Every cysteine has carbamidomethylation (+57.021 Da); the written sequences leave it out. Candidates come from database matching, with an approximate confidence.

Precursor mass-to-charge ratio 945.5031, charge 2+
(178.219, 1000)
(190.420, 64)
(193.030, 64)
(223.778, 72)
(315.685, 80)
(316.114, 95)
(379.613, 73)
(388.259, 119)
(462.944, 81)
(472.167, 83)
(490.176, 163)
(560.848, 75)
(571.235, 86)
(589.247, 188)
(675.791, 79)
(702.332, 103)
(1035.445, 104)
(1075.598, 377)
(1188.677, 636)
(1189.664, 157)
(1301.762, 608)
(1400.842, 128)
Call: SSDEAVILCK(gg)TAIGALK (prob. 0.90)
Mass error: -0.6 ppm | Share of listed intensity explained: 58% | Backbone bonds with an ion: 5 of 16 | Protein match: 26S proteasome non-ATPase regulatory subunit 13 (PSMD13, Q9UNM6) | Location: 106-122 | Organism: Homo sapiens | Observed mass: 1888.992 Da | Residues the ladder does not order: S1-A5, C9-I13, G14-K17
Fragment matches:
- int. DEA, 316.114
- y4, 388.259
- b5-H2O, 472.167
- b5, 490.176
- b6-H2O, 571.235
- b6, 589.247
- b7, 702.332
- y9, 1075.598
- y10, 1188.677
- y11, 1301.762
- y12, 1400.842

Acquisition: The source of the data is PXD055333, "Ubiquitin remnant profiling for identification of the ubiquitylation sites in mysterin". Taxon: Homo sapiens. Experimental condition: strain: HEK293T; material: cells; genotype: mysterin RZ finger mutant (H4509A) overexpression; extract: K-ε-GG ubiquitin remnant peptide enrichment. Protease used: trypsin. Instrument used: Orbitrap Fusion Lumos. Fragmentation used: HCD.